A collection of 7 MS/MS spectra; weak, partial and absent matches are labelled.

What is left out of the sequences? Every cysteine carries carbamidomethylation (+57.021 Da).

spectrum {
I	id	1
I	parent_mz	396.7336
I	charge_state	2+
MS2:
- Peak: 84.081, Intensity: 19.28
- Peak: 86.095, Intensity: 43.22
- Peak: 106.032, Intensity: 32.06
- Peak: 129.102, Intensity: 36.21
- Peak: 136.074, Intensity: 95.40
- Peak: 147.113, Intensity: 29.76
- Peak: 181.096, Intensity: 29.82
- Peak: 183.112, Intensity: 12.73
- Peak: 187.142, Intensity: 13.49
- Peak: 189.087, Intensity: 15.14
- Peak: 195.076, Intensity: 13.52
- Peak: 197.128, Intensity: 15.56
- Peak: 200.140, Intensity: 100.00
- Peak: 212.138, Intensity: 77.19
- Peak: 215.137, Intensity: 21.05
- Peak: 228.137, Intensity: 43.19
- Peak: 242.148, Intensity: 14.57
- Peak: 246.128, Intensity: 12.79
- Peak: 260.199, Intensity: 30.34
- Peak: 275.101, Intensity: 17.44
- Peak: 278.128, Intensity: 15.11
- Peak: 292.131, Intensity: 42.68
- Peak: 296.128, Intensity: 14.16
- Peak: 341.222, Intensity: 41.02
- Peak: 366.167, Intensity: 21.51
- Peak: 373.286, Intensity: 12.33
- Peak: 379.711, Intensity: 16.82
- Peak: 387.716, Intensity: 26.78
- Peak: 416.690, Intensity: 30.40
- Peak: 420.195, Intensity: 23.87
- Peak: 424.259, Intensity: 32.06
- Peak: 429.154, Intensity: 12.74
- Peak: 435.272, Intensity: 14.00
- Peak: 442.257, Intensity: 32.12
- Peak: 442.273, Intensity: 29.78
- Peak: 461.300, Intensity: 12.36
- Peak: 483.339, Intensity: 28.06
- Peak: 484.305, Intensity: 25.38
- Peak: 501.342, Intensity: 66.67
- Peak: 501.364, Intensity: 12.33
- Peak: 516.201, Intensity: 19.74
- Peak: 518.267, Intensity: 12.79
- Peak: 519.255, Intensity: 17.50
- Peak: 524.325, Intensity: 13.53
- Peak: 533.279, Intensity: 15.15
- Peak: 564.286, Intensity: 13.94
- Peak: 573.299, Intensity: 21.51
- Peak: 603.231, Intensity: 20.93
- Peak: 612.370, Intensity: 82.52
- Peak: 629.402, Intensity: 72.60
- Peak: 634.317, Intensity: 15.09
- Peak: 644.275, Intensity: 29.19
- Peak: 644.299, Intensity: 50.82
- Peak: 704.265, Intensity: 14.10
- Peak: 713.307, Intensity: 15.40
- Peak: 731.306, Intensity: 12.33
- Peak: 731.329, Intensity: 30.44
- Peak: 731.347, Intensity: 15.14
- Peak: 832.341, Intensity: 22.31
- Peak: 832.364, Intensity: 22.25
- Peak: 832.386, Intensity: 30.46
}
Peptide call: FGSQLIK
Conf.: very weak, 30%
Fragment matches:
ion	m/z
y1	147.113
y2	260.199
y3	373.286
y4	501.342
b3	292.131
b4	420.195
b5	533.279
y1-H2O	129.102
y4-NH3	484.305
immonium K-NH3	84.081
immonium L/I	86.095

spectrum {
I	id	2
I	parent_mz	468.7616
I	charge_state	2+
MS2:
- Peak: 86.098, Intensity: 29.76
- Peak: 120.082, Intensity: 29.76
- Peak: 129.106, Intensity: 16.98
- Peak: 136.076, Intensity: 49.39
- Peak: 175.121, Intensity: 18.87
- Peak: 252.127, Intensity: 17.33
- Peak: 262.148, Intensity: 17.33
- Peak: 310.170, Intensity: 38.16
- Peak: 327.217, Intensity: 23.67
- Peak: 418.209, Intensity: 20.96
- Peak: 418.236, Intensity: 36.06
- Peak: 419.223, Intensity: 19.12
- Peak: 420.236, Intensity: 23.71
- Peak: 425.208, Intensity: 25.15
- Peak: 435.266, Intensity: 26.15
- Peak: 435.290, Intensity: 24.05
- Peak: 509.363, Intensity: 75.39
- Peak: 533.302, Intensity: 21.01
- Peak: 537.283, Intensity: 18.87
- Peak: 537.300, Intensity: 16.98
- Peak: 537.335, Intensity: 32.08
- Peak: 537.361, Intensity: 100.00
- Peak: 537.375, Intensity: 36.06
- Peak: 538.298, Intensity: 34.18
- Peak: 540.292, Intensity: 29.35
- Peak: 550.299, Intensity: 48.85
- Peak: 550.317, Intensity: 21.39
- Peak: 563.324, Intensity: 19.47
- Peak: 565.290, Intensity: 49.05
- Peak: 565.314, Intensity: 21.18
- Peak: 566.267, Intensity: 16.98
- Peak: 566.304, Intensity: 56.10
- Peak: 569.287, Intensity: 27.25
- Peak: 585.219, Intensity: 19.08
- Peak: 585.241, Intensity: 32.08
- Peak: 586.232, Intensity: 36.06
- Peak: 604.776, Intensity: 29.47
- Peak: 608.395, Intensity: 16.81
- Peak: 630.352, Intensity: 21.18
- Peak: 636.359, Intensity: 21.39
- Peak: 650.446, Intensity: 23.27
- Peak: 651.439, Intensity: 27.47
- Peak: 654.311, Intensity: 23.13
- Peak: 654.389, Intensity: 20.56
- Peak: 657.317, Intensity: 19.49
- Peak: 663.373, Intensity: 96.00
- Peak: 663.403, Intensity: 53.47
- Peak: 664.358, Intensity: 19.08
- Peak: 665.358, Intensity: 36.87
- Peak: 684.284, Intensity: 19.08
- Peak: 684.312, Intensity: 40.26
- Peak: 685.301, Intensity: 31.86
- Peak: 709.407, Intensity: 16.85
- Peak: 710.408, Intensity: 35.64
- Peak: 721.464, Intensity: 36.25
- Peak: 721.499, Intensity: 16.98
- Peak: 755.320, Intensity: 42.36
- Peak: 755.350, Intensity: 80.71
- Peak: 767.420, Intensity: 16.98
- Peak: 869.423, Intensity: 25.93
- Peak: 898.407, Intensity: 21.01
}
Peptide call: RKDHQPR
Conf.: very weak, 35%
Fragment matches:
ion	m/z
y1	175.121
b4	537.283
b5	665.358

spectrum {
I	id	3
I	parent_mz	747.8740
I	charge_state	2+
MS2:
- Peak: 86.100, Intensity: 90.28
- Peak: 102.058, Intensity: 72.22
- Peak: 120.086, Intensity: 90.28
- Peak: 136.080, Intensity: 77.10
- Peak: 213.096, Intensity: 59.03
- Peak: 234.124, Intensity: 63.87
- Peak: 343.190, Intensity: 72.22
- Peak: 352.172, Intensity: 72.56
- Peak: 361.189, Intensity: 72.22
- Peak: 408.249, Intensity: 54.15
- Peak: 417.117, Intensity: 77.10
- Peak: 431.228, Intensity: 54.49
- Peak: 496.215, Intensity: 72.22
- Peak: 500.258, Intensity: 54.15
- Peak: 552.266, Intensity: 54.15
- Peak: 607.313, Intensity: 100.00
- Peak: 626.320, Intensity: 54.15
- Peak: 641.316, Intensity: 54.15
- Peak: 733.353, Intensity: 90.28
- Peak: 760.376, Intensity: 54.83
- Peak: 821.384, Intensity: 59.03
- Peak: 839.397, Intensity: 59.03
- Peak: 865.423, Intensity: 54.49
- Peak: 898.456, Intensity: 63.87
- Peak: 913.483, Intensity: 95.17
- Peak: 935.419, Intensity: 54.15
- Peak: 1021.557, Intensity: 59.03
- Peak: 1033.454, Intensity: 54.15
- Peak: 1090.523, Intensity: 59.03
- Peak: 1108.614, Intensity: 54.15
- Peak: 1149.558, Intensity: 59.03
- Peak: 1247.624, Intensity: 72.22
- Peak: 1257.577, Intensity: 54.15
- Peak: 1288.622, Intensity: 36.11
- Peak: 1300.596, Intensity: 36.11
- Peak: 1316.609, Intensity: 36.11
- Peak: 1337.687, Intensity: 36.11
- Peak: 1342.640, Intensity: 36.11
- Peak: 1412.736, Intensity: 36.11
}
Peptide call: unassigned

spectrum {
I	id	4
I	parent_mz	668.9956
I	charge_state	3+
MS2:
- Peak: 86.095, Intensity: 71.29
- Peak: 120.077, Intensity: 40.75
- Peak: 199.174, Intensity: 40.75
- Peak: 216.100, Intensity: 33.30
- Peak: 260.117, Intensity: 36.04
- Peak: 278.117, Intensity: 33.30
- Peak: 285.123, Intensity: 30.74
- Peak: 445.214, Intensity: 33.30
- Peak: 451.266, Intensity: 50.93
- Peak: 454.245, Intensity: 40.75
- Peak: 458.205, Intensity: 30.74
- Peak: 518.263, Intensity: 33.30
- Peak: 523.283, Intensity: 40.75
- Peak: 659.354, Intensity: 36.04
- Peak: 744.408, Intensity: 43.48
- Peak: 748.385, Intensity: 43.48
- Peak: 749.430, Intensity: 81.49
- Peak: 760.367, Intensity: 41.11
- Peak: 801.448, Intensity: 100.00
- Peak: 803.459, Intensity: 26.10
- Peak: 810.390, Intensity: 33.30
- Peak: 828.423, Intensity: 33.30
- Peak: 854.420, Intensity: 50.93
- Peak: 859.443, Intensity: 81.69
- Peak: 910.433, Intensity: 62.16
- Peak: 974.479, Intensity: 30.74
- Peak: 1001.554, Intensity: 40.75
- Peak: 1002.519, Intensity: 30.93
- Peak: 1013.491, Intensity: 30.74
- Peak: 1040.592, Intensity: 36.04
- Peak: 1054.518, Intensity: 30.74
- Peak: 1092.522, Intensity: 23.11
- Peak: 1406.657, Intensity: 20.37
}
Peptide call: no reliable match

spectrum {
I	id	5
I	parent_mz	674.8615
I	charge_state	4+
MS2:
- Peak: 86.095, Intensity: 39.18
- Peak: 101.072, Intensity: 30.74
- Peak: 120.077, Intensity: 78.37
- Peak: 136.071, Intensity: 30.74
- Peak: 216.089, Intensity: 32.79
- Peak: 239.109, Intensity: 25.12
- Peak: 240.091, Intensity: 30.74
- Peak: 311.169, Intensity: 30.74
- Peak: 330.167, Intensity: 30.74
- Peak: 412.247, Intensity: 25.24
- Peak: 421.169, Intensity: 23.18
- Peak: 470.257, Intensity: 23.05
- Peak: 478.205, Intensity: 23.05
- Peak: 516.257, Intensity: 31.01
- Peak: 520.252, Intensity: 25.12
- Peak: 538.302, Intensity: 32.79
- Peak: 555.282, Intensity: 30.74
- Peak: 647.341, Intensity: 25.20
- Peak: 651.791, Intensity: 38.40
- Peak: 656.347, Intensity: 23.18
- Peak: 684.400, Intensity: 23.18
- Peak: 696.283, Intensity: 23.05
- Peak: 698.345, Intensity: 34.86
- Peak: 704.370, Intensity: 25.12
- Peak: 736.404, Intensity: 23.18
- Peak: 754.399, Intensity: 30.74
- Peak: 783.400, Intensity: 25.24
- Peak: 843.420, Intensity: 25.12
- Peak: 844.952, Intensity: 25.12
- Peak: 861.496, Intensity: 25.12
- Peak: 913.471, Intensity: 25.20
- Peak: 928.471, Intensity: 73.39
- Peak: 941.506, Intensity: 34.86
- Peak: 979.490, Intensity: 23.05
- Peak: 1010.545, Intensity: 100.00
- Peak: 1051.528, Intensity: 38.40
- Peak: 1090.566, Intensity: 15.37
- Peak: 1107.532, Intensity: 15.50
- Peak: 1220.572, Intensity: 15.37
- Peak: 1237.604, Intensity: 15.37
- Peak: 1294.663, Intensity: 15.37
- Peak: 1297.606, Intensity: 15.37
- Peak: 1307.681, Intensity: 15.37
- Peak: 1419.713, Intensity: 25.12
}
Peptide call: unidentified

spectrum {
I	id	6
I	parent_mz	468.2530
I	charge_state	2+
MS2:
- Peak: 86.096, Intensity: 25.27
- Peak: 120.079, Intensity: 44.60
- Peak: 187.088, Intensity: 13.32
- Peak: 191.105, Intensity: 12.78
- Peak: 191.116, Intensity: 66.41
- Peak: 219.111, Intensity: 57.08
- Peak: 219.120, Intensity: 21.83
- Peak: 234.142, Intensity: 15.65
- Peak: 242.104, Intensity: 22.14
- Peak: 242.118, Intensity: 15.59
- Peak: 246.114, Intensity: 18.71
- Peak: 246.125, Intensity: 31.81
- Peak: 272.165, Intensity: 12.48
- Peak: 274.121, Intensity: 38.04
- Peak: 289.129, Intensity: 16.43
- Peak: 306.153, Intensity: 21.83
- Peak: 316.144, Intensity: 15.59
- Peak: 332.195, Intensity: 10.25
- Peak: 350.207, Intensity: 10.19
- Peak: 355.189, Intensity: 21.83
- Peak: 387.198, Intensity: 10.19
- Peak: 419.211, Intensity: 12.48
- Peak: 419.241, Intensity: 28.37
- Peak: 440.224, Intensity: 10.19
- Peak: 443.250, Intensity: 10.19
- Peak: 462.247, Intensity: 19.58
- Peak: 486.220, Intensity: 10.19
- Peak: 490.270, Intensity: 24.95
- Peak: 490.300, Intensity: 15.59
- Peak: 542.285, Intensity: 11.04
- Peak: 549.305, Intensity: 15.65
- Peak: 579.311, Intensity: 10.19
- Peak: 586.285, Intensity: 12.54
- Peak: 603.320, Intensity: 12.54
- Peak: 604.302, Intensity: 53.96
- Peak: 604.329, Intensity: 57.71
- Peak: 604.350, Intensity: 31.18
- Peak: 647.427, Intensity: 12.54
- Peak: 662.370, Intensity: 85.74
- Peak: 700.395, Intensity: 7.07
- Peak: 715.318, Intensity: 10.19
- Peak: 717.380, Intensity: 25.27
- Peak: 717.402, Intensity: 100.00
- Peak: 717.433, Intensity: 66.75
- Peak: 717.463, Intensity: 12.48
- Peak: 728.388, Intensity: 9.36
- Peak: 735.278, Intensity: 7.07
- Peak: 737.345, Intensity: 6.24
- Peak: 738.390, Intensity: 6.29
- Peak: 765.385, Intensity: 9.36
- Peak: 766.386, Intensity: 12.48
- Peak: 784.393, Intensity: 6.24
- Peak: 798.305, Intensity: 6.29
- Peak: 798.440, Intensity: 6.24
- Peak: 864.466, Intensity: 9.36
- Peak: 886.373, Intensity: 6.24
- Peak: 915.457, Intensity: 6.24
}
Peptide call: AFLNAIMR
Conf.: weak, 50%
Fragment matches:
ion	m/z
y2	306.153
y3	419.241
y4	490.270
y5	604.329
y6	717.402
y7	864.466
b2	219.111
b3	332.195
y2-NH3	289.129
a2	191.116
immonium L/I	86.096
immonium F	120.079

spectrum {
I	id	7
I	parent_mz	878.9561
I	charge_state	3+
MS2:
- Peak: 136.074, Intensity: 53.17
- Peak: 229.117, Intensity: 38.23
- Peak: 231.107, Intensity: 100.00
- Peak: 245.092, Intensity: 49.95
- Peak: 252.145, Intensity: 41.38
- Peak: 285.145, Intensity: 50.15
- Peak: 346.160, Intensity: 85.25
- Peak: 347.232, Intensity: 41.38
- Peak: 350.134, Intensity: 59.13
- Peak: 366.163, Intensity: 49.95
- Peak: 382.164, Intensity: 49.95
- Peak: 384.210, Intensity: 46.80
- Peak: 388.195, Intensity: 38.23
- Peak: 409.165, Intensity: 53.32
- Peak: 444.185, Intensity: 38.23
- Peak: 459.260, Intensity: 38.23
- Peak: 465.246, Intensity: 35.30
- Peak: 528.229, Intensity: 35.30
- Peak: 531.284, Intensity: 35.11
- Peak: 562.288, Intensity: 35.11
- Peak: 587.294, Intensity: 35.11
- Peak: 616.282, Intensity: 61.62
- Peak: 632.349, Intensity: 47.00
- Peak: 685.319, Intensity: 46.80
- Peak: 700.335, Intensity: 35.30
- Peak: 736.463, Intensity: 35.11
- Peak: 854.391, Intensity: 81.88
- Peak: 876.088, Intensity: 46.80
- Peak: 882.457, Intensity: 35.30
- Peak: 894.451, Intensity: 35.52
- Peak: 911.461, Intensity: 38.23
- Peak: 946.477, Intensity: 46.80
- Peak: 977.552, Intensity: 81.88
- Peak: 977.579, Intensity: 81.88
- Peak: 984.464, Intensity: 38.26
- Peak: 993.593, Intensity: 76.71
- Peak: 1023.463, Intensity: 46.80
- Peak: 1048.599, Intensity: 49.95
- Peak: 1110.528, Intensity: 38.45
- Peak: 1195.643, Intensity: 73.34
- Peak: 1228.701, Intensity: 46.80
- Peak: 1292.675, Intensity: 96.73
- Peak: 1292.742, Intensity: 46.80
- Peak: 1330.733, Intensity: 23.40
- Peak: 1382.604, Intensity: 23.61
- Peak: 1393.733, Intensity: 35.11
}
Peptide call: no peptide assigned

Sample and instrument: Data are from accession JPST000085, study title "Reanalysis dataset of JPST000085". Species of origin: Homo sapiens. Deep single-shot proteome profiling of a human induced pluripotent stem cell line using a two-meter monolithic silica C18 capillary column without prefractionation. There are no experimental groups; runs appear to be repeated analyses of three samples. The proteins had been digested by trypsin. The spectra were recorded on TripleTOF 5600.